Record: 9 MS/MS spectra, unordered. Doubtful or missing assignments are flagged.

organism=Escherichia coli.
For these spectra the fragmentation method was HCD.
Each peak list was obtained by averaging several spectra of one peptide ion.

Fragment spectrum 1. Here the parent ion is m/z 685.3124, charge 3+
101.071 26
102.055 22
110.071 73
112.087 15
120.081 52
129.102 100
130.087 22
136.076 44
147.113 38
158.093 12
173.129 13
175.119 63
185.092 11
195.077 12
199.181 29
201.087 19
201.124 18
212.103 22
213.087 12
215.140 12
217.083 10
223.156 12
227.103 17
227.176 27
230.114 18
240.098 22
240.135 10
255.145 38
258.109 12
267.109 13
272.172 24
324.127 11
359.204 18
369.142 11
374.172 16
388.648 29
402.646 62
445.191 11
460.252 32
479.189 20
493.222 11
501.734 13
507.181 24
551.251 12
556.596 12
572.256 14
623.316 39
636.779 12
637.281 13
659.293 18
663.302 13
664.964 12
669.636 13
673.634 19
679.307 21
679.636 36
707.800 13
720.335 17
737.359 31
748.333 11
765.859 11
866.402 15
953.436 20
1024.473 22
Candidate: QEEHIELIASENYTSPR plus a potassium ion in place of a proton (+37.956 Da), site not determined
Confidence in the match: very strong
Source protein: Serine hydroxymethyltransferase (glyA, P0A825)
Annotation: {"175.12": "y_1", "272.17": "y_2", "359.20": "y_3", "460.25": "y_4", "623.32": "y_5", "737.36": "y_6", "866.40": "y_7", "953.44": "y_8", "1024.47": "y_9", "765.86": "y_13^2+", "556.60": "y_14^3+", "258.11": "b_2", "551.25": "b_9^2+", "659.29": "b_11^2+", "158.09": "y_1-NH3", "255.15": "y_2-NH3", "720.34": "y_6-NH3", "240.10": "b_2-H2O", "369.14": "b_3-H2O", "507.18": "b_4-NH3", "707.80": "b_12-NH3^2+", "101.07": "a_1", "230.11": "a_2", "679.31": "precursor-H2O^3+", "679.64": "precursor-NH3^3+", "185.09": "internal SP", "199.18": "internal LI-CO", "217.08": "internal SE", "227.18": "internal LI", "267.11": "internal EH", "102.06": "imm E", "110.07": "imm H", "112.09": "imm R-NH3", "136.08": "imm Y"}

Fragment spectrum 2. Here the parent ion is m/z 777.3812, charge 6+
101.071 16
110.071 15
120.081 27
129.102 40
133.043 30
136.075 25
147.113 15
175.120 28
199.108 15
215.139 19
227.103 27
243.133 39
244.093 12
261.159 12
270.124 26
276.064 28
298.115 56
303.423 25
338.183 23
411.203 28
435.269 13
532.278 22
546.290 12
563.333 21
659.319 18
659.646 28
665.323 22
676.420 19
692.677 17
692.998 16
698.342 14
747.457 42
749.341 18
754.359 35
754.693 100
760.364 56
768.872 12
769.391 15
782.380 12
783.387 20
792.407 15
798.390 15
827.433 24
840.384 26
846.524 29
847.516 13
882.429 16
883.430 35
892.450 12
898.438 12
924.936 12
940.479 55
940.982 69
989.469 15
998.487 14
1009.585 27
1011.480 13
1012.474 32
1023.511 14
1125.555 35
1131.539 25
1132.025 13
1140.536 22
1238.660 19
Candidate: QAFHDASFMLRPAHQQQVADILC[Carbamidomethyl]DPEASENDKYVALQFLR
Confidence in the match: strong
Annotation: {"175.12": "y_1", "435.27": "y_3", "563.33": "y_4", "676.42": "y_5", "747.46": "y_6", "846.52": "y_7", "1009.59": "y_8", "827.43": "y_14^2+", "940.48": "y_16^2+", "665.32": "b_17^3+", "698.34": "b_18^3+", "760.36": "b_20^3+", "783.39": "y_13-NH3^2+", "883.43": "y_15-NH3^2+", "989.47": "y_17-NH3^2+", "1125.56": "y_19-H2O^2+", "924.94": "b_16-NH3^2+", "1131.54": "b_20-NH3^2+", "101.07": "a_1", "110.07": "imm H", "120.08": "imm F", "133.04": "imm C(cam)", "136.08": "imm Y", "847.52": "y_7 isotope", "940.98": "y_16^2+ isotope", "1132.03": "b_20-NH3^2+ isotope"}

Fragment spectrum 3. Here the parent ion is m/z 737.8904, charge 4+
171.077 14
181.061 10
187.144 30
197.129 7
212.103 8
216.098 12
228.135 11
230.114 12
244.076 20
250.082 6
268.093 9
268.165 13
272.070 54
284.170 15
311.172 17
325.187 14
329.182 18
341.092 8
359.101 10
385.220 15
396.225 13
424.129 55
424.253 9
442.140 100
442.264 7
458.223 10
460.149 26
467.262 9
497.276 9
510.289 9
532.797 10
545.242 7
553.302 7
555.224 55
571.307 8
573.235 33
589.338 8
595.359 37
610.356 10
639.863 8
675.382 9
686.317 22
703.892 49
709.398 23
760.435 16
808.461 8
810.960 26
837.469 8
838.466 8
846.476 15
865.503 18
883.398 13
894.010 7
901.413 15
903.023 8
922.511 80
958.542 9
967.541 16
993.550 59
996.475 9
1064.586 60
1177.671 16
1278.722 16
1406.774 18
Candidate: Q[Gln->pyro-Glu]C[Carbamidomethyl]STLLN[Deamidated]TIELATLGATLAAGGVNPLTHK
Confidence in the match: very strong
Source protein: Glutaminase 1 (glsA1, P77454)
Annotation: {"284.17": "y_2", "385.22": "y_3", "595.36": "y_5", "709.40": "y_6", "808.46": "y_7", "922.51": "y_9", "993.55": "y_10", "497.28": "y_10^2+", "1064.59": "y_11", "532.80": "y_11^2+", "1177.67": "y_12", "589.34": "y_12^2+", "1278.72": "y_13", "639.86": "y_13^2+", "675.38": "y_14^2+", "1406.77": "y_15", "703.89": "y_15^2+", "760.44": "y_16^2+", "810.96": "y_17^2+", "846.48": "y_18^2+", "903.02": "y_19^2+", "967.54": "y_20^2+", "272.07": "b_2", "359.10": "b_3", "460.15": "b_4", "573.24": "b_5", "686.32": "b_6", "396.23": "y_7-NH3^2+", "837.47": "y_18-H2O^2+", "894.01": "y_19-H2O^2+", "958.54": "y_20-H2O^2+", "341.09": "b_3-H2O", "442.14": "b_4-H2O", "555.22": "b_5-H2O", "244.08": "a_2", "545.24": "a_5", "212.10": "internal NP", "230.11": "internal GAT", "311.17": "internal VNP", "325.19": "internal NPL", "424.25": "internal VNPL"}

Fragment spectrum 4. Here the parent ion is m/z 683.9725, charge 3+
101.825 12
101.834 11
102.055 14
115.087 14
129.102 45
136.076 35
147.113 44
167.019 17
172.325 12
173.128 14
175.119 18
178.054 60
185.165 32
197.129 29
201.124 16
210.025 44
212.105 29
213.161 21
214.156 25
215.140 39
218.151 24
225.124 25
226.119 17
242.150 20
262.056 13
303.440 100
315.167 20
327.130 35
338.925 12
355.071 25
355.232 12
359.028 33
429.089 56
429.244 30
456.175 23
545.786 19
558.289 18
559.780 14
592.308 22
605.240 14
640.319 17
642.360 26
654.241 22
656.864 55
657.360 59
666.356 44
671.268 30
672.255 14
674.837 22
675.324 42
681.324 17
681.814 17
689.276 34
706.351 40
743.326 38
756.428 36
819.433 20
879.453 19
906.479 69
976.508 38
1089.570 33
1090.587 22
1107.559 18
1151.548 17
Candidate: QSN[Deamidated]GETAPNDESINNM[Oxidation]LAK
Confidence in the match: strong
Annotation: {"147.11": "y_1", "218.15": "y_2", "592.31": "y_5", "706.35": "y_6", "819.43": "y_7", "906.48": "y_8", "681.32": "y_12^2+", "689.28": "b_7", "129.10": "y_1-H2O", "201.12": "y_2-NH3", "642.36": "y_6-CH4SO", "671.27": "b_7-H2O", "672.26": "b_7-NH3", "102.06": "imm E", "681.81": "y_12^2+ isotope"}

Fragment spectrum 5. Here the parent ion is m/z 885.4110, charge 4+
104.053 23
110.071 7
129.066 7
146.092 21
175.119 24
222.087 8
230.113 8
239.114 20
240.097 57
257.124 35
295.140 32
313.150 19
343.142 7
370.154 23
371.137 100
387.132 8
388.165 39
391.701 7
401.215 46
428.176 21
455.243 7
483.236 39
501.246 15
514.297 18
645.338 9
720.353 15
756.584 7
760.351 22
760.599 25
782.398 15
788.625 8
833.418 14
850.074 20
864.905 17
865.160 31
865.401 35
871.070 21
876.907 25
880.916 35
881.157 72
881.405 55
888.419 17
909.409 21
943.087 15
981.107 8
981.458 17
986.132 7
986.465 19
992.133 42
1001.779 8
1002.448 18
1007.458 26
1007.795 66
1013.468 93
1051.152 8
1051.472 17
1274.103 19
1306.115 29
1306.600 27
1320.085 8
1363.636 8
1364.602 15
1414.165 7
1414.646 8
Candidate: QQMLPNTN[Deamidated]GGM[Oxidation]LNSNRNPDSSLNQQHMLPER
Confidence in the match: weak
Next best: QQMLPNTNGGM[Oxidation]LNSNRN[Deamidated]PDSSLNQQHMLPER, very weak; QQMLPNTNGGM[Oxidation]LN[Deamidated]SNRNPDSSLNQQHMLPER, very weak; QQMLPNTNGGM[Oxidation]LNSN[Deamidated]RNPDSSLNQQHMLPER, very weak
The site of the modification is ambiguous.
Source protein: Uncharacterized protein YhhA (yhhA, P0ADX7)
Annotation, assuming the first: {"175.12": "y_1", "401.22": "y_3", "514.30": "y_4", "645.34": "y_5", "782.40": "y_6", "391.70": "y_6^2+", "720.35": "y_12^2+", "1306.12": "y_23^2+", "871.07": "y_23^3+", "1363.64": "y_24^2+", "909.41": "y_24^3+", "1414.17": "y_25^2+", "943.09": "y_25^3+", "981.11": "y_26^3+", "1013.47": "y_27^3+", "1051.15": "y_28^3+", "788.63": "y_28^4+", "257.12": "b_2", "388.17": "b_3", "501.25": "b_4", "1274.10": "y_23-CH4SO^2+", "239.11": "b_2-H2O", "240.10": "b_2-NH3", "370.15": "b_3-H2O", "371.14": "b_3-NH3", "483.24": "b_4-H2O", "1306.60": "b_24-NH3^2+", "880.92": "precursor-H2O^4+", "881.16": "precursor-NH3^4+", "295.14": "internal PNT-H2O", "313.15": "internal PNT", "428.18": "internal PNTN[Deamidated]", "104.05": "imm M", "110.07": "imm H", "881.41": "precursor-NH3^4+ isotope", "981.46": "y_26^3+ isotope", "1051.47": "y_28^3+ isotope", "1414.65": "y_25^2+ isotope"}

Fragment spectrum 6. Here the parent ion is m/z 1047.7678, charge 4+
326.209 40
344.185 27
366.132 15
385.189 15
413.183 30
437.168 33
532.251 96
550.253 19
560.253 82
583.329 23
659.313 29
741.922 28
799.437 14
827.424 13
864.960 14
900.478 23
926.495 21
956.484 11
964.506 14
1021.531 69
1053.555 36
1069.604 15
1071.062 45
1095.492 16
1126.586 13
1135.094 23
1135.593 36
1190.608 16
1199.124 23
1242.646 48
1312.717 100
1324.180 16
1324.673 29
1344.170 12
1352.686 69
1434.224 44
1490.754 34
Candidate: Q[Gln->pyro-Glu]FGPFVSDYAILYGYSQQVNQAMDSGLRPVVDSVNAIR
Confidence in the match: very strong
Source protein: Uncharacterized protein YiaF (yiaF, P0ADK0)
Annotation: {"1069.60": "y_10", "741.92": "y_14^2+", "799.44": "y_15^2+", "864.96": "y_16^2+", "900.48": "y_17^2+", "964.51": "y_18^2+", "1021.53": "y_19^2+", "1071.06": "y_20^2+", "1135.09": "y_21^2+", "1199.12": "y_22^2+", "1242.65": "y_23^2+", "1324.18": "y_24^2+", "1352.69": "y_25^2+", "1434.22": "y_26^2+", "956.48": "y_26^3+", "1490.75": "y_27^2+", "413.18": "b_4", "560.25": "b_5", "659.31": "b_6", "1095.49": "b_10", "1126.59": "y_21-NH3^2+", "1190.61": "y_22-NH3^2+", "1344.17": "y_25-NH3^2+", "385.19": "a_4", "532.25": "a_5", "366.13": "internal SDY", "437.17": "internal SDYA", "1135.59": "y_21^2+ isotope", "1324.67": "y_24^2+ isotope"}

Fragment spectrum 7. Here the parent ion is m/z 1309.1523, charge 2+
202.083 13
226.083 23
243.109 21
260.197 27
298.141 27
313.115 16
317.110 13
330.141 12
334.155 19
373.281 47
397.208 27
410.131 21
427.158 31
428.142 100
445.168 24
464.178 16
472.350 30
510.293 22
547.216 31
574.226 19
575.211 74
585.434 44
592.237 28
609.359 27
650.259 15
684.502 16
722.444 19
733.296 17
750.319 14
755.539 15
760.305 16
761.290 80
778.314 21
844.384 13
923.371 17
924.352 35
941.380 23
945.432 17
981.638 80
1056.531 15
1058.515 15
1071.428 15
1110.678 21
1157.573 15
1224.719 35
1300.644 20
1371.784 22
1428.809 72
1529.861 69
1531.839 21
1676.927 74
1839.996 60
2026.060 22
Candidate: QNSDFWYFTGFNEPEAVLVLIK
Confidence in the match: very strong
Source protein: Xaa-Pro aminopeptidase (pepP, P15034)
Annotation: {"260.20": "y_2", "373.28": "y_3", "472.35": "y_4", "585.43": "y_5", "684.50": "y_6", "755.54": "y_7", "981.64": "y_9", "1110.68": "y_10", "1224.72": "y_11", "1371.78": "y_12", "1428.81": "y_13", "1529.86": "y_14", "1676.93": "y_15", "1840.00": "y_16", "2026.06": "y_17", "243.11": "b_2", "330.14": "b_3", "445.17": "b_4", "592.24": "b_5", "778.31": "b_6", "941.38": "b_7", "226.08": "b_2-NH3", "313.12": "b_3-NH3", "427.16": "b_4-H2O", "428.14": "b_4-NH3", "574.23": "b_5-H2O", "575.21": "b_5-NH3", "760.31": "b_6-H2O", "761.29": "b_6-NH3", "923.37": "b_7-H2O", "924.35": "b_7-NH3", "1071.43": "b_8-NH3", "750.32": "a_6", "1300.64": "precursor-NH3^2+", "202.08": "internal NS", "298.14": "internal PEA", "317.11": "internal NSD", "334.16": "internal FW", "397.21": "internal PEAV", "464.18": "internal NSDF", "510.29": "internal PEAVL", "609.36": "internal PEAVLV"}

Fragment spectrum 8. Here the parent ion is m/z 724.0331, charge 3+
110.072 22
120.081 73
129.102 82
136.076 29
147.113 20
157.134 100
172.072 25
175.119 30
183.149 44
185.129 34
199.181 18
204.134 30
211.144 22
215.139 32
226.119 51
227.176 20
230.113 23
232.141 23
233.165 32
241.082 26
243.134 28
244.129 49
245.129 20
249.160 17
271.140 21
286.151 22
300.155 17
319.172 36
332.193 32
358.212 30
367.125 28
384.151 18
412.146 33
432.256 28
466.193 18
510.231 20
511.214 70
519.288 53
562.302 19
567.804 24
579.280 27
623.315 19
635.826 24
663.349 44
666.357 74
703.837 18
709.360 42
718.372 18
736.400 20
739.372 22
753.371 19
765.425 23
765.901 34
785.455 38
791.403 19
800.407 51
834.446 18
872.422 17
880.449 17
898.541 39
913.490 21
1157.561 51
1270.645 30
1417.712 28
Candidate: Q[Gln->pyro-Glu]EGNVILFIDELHTM[Oxidation]VGAGK
Confidence in the match: moderate
Next best: Q[Gln->pyro-Glu]EGNVILFIDELH[Oxidation]TMVGAGK, very weak
The site of the modification is ambiguous.
Source protein: Chaperone protein ClpB (clpB, P63284)
Annotation, assuming the first: {"147.11": "y_1", "204.13": "y_2", "332.19": "y_4", "241.08": "b_2", "412.15": "b_4", "511.21": "b_5", "129.10": "y_1-H2O", "384.15": "a_4", "110.07": "imm H", "120.08": "imm F"}

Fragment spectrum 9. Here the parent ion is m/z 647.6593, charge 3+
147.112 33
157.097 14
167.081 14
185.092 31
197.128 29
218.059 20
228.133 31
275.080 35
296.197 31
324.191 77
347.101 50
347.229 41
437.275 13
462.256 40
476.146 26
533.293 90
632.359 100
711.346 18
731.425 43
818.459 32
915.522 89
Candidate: Q[Gln->pyro-Glu]IVLNC[Carbamidomethyl]GEEPSVVAN[Deamidated]TVK
Confidence in the match: very strong
Source protein: Chaperonin GroEL (groEL, P0A6F5)
Annotation: {"147.11": "y_1", "347.23": "y_3", "462.26": "y_4", "533.29": "y_5", "632.36": "y_6", "731.43": "y_7", "818.46": "y_8", "915.52": "y_9", "324.19": "b_3", "437.28": "b_4", "711.35": "b_6", "197.13": "a_2", "296.20": "a_3", "157.10": "internal PS-CO", "167.08": "internal PS-H2O", "185.09": "internal PS", "218.06": "internal C[Carbamidomethyl]G", "228.13": "internal LN", "275.08": "internal NC[Carbamidomethyl]", "347.10": "internal C[Carbamidomethyl]GE", "476.15": "internal C[Carbamidomethyl]GEE"}